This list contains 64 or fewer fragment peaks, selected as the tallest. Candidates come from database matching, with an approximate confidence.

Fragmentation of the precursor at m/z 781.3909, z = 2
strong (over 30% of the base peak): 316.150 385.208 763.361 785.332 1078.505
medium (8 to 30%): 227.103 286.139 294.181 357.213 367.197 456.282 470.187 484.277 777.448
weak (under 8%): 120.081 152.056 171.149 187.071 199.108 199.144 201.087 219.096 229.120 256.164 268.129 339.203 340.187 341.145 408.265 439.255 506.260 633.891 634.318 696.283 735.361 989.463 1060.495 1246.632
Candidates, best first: {"EGVVVPPVPDQEPEA": "99%"}
PTMs: none; Formula: C69H108N16O25; Theoretical neutral mass: 1560.7672 Da; Precursor mass error: +0.1 ppm; Backbone bonds with an ion: 7 of 14; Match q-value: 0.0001; Neutral mass: 1560.767 Da; Order taken from the database: E1-G2, P6-V8, P9-E12, E14-A15
Ion assignments:
- 171.149: int VV-CO
- 187.071: b2
- 199.108: int EP-CO
- 199.144: int VV
- 201.087: y2-H2O
- 219.096: y2
- 227.103: int EP
- 256.164: int GVV
- 268.129: b3-H2O
- 286.139: b3
- 294.181: int VPP
- 316.150: y3
- 341.145: int PDQ
- 357.213: a4
- 367.197: b4-H2O
- 385.208: b4
- 456.282: a5
- 470.187: int PDQE
- 484.277: b5
- 506.260: int PPVPD
- 634.318: int PPVPDQ
- 696.283: int PDQEPE
- 777.448: b8
- 785.332: y7
- 1060.495: y10-H2O
- 1078.505: y10
- 1246.632: b12

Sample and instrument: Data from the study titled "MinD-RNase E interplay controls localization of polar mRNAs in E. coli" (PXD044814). The sample analysed here came from Escherichia coli. Sample conditions: strain: chi1488 (minicell-producing); material: minicells (cell poles); extract: anti-GFP pull-down of MS2-GFP-bound RNA, on-bead tryptic digest. The digestion used trypsin. Acquisition instrument: Q Exactive Plus. Fragment m/z values are singly charged equivalents where a charge could be assigned, and as recorded otherwise.